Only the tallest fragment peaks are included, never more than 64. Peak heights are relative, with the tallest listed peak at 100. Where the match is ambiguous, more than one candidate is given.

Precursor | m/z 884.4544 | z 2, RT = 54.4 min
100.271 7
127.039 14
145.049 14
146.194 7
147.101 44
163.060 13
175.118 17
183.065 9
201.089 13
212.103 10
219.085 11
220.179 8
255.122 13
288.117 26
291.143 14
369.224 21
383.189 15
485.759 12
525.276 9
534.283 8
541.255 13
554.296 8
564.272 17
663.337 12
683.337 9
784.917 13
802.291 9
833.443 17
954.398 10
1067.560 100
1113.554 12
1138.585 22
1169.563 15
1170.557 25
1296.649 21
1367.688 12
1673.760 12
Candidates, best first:
1. AESLASAAPHGIVGSTSGR	99%
Chemical formula: C73H122N24O27
Calculated monoisotopic mass: 1766.8911 Da
Matched intensity: 53%
Backbone bonds with an ion: 11 of 18
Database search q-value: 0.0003
Source protein: Uncharacterized protein (CHLRE_01g022750v5, A0A2K3E663)
Protein positions: 282-300
Ions assigned: {"175.12": "y1", "564.27": "y6", "663.34": "y7", "833.44": "y9", "485.76": "y10^2", "1067.56": "y11", "534.28": "y11^2", "1138.59": "y12", "1296.65": "y14", "1367.69": "y15", "201.09": "b2", "288.12": "b3", "525.28": "y11-H2O^2", "383.19": "b4-H2O", "541.26": "b6-H2O", "683.34": "b8-H2O"}

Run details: Derived from Chlamydomonas reinhardtii. Sample details: strain: 21gr (CC-1690, mt+); genotype: wild type; material: cilia. Enzyme: trypsin. For these measurements the instrument was Q Exactive HF and fragmentation was done by HCD.